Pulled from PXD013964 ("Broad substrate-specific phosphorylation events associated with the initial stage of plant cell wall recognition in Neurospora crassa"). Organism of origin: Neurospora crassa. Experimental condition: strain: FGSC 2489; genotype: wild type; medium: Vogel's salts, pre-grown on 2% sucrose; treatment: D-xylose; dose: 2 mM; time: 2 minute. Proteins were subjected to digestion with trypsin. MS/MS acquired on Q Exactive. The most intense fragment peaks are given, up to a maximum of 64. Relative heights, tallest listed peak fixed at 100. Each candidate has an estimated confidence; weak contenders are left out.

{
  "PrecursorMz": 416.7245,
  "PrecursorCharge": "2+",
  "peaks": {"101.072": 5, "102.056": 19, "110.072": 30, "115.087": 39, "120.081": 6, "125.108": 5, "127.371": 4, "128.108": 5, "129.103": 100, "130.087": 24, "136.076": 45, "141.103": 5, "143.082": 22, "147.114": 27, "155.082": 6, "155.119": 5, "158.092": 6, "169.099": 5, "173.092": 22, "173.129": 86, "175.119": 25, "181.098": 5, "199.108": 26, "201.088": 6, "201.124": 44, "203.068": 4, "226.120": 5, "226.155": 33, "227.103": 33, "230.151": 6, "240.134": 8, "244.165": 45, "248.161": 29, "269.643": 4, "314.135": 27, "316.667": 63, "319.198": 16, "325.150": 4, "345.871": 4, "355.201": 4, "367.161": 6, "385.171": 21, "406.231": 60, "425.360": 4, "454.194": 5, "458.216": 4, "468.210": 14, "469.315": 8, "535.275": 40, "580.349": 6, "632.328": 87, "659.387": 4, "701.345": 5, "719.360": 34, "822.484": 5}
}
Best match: ISPESATK (prob. 99%)
Mods: none; Calculated mass: 831.4338 Da; Precursor error: +0.8 ppm; Share of listed intensity explained: 67%; Cleavages seen: 7 of 7; Taxon: Neurospora crassa; Observed mass: 831.434 Da; Order not fixed by the main ion series: none
Peak identities:
imm(E)	102.056
y_1-H2O	129.103
y_1-NH3	130.087
y_1	147.114
internal AT-H2O	155.082
internal AT	173.092
a_2	173.129
internal PE-CO	199.108
b_2	201.124
internal PE	227.103
y_2-H2O	230.151
y_2	248.161
internal SPE	314.135
y_6 2+	316.667
y_3	319.198
internal PESA	385.171
y_4	406.231
y_5	535.275
y_6	632.328
y_7-H2O	701.345
y_7	719.360